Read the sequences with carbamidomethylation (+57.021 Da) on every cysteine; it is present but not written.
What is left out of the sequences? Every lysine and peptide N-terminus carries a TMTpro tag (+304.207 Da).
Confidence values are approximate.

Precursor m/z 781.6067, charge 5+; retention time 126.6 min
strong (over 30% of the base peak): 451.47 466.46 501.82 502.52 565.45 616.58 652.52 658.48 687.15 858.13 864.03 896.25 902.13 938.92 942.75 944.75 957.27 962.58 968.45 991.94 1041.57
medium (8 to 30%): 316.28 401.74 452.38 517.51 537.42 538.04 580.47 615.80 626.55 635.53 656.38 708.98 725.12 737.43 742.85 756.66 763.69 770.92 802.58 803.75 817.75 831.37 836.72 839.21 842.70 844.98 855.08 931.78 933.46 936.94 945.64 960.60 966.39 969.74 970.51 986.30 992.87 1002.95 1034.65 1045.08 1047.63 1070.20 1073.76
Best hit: LVVWEAAQNGADEGTELASNTHNIAQDLSNK, 90%
Modified residues: only the fixed ones
Theoretical neutral mass: 3902.9896 Da
Error: +1.9 ppm
Bond coverage: 11 of 30
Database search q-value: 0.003
Organism: Homo sapiens
Observed mass: 3902.997 Da
Marked peaks: y1 (451.47), y2 (565.45), y3 (652.52), y22 3+ (864.03), y23 3+ (902.13), y24 3+ (944.75), y25 3+ (968.45), y26 3+ (991.94), b2 (517.51), b3 (616.58), b4 (802.58), b5 (931.78), b7 (1073.76), y3-NH3 (635.53), y16 3+ or b10 2+ (687.15), y1 M+1 (452.38), b4 M+1 (803.75)

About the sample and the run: The specimen is from Homo sapiens. Human cancer cells treated with alkynylated stereoprobes; labelled proteins enriched and analysed by multiplexed chemoproteomic LC-MS/MS on Orbitrap Fusion/Eclipse. Sample conditions: strain: Ramos; material: cells. Peptides were produced with trypsin as the protease. MS2 fragmentation method: CID. Fragment tolerance: 0.5 m/z.